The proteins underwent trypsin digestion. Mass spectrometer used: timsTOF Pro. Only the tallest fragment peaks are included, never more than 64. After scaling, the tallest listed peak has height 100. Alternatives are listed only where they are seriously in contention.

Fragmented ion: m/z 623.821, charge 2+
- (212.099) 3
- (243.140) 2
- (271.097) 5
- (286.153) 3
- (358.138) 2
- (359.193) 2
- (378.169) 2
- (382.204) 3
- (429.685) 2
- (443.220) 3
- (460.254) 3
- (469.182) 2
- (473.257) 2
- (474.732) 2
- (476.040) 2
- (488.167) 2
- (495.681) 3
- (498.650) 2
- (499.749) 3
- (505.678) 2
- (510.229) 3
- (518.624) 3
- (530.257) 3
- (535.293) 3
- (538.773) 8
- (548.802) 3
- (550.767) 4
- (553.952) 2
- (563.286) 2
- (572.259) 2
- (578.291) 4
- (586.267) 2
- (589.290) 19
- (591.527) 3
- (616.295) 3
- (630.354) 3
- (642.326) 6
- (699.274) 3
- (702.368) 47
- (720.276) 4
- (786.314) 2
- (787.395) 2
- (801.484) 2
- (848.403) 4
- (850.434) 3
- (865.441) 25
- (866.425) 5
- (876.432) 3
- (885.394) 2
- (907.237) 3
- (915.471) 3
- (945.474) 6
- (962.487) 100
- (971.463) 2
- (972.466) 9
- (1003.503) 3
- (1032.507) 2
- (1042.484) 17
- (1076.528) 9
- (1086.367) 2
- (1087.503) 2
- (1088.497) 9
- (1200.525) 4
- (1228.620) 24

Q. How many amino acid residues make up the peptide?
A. Residues: 11.

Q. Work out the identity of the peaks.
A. 382.204 [b4], 443.220 [y4-NH3], 460.254 [y4], 530.257 [y9-NH3++], 538.773 [y9++], 572.259 [y5-NH3], 589.290 [y5], 702.368 [y6], 787.395 [b7], 848.403 [y7-NH3], 865.441 [y7], 885.394 [b8-NH3], 945.474 [y8-NH3], 962.487 [y8], 1076.528 [y9]

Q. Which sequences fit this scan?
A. GLNPYIEDVAR
Probability correct: 99%

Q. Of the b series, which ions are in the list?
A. b4 and b7.